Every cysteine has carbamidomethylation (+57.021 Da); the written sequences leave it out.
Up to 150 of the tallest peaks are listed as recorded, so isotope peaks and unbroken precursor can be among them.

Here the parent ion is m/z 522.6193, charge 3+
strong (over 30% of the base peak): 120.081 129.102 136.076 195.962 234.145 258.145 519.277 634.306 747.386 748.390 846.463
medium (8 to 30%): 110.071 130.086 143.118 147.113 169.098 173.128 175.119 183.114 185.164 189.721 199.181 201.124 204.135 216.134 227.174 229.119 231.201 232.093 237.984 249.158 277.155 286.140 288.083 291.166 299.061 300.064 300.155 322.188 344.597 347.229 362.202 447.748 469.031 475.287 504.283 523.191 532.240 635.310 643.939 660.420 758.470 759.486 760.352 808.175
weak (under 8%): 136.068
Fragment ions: 129.102 y1-18, 130.086 y1-17, 136.076 imm Y, 147.113 y1, 173.128 internal-LS-28, 183.114 internal-LS-18, 199.181 internal-LL-28, 201.124 internal-LS, 216.134 y2-18, 227.174 internal-LL, 229.119 internal-LD, 232.093 internal-SSG, 234.145 y2, 249.158 a2, 277.155 b2, 286.140 internal-LDG, 288.083 internal-DGD, 347.229 y3, 519.277 y5, 634.306 y6, 635.310 y6 iso1, 747.386 y7, 748.390 y7 iso1, 846.463 y8
Sequences that fit: {"YLLSSGVVLDGDISK": "99%"}
Intensity explained: 56%; Cleavages seen: 8 of 14; Neutral mass: 1564.836 Da; Order taken from the database: Y1-L2, L3-V7, G11-D12

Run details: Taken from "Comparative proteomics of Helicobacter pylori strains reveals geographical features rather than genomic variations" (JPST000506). The sample: organism: Helicobacter pylori. The protease here was trypsin.